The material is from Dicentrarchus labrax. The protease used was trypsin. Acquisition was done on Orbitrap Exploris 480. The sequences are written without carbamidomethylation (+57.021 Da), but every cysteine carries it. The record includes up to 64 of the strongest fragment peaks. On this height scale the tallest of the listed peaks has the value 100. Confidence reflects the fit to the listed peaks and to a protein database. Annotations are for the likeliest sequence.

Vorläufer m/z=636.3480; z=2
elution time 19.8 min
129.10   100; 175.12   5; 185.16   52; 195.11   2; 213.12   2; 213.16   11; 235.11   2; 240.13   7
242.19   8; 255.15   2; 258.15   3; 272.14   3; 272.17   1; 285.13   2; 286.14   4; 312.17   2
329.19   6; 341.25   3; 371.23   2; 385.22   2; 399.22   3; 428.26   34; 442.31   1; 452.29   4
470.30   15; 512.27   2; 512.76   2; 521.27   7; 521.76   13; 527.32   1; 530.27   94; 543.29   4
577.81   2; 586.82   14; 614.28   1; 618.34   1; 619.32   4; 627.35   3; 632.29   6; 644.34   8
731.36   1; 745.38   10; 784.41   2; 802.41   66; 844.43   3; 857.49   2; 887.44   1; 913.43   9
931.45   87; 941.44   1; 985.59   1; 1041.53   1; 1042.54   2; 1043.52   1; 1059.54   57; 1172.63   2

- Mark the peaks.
  y1 at 175.12 | y2 at 272.17 | y3 at 329.19 | y4 at 428.26 | y5 at 543.29 | y6 at 644.34 | y7 at 745.38 | y8 at 802.41 | y9 at 931.45 | y10 at 1059.54 | y10++ at 530.27 | y11 at 1172.63 | y11++ at 586.82 | b2 at 213.16 | b3 at 341.25 | b4 at 470.30 | b5 at 527.32 | b8 at 844.43 | y2-NH3 at 255.15 | y3-NH3 at 312.17 | y9-H2O at 913.43 | y10-H2O at 1041.53 | y10-H2O++ at 521.27 | y10-NH3++ at 521.76 | y11-H2O++ at 577.81 | b4-H2O at 452.29 | a2 at 185.16 | a4 at 442.31 | prec-H2O++ at 627.35 | internal-KE-H2O at 240.13 | internal-IK at 242.19 | internal-KE at 258.15 | internal-IKE at 371.23

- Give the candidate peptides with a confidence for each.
  VIKEGTTDVGPR, probability 0.90

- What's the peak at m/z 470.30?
  mz=470.30; ion=b4; description=the first 4 residues (VIKE), charge 1+

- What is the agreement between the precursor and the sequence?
  By calculation the m/z is 636.3513, which means an error of -5.2 ppm.

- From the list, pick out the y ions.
  y1, y2, y3, y4, y5, y6, y7, y8, y9, y10 and y11.

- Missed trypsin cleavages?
  Yes: after K3 (1 in all).